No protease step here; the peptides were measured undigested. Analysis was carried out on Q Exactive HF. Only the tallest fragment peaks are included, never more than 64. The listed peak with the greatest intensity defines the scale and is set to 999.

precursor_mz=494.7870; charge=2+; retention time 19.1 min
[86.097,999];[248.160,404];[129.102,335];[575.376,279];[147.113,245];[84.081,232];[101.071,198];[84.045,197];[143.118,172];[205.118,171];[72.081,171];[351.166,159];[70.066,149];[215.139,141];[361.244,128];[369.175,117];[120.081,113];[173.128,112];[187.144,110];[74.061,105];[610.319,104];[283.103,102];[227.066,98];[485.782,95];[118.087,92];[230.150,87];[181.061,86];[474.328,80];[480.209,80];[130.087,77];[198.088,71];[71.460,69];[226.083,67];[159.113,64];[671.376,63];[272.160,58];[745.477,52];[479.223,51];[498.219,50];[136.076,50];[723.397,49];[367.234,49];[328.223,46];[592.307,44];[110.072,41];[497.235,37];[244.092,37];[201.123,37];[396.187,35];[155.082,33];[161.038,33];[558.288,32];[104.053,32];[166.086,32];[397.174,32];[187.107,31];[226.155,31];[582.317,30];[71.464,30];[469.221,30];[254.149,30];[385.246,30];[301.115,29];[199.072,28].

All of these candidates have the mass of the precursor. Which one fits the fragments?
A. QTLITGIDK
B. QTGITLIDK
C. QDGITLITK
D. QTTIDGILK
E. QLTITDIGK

Option C, QDGITLITK. A count of matched b and y ions gives 1 for A, 1 for B, 8 for C, 1 for D and 1 for E.

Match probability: 0.99
Peak annotations: 86.097 imm L/I; 248.160 y(2); 129.102 y(1)-18; 575.376 y(5); 147.113 y(1); 84.081 imm K-17; 101.071 a(1); 84.045 imm Q-17; 215.139 IT internal; 361.244 y(3); 187.144 IT-28 internal; 74.061 imm T; 610.319 b(6)-18; 283.103 b(3)-18; 227.066 b(2)-17; 485.782 precursor-18^2; 230.150 y(2)-18; 474.328 y(4); 130.087 y(1)-17; 226.083 b(2)-18; 272.160 GIT internal; 745.477 y(7); 498.219 b(5)-17; 723.397 b(7)-18; 328.223 ITL internal; 497.235 b(5)-18; 244.092 b(2); 396.187 b(4)-18; 397.174 b(4)-17; 254.149 GIT-18 internal; 385.246 GITL internal; 301.115 b(3)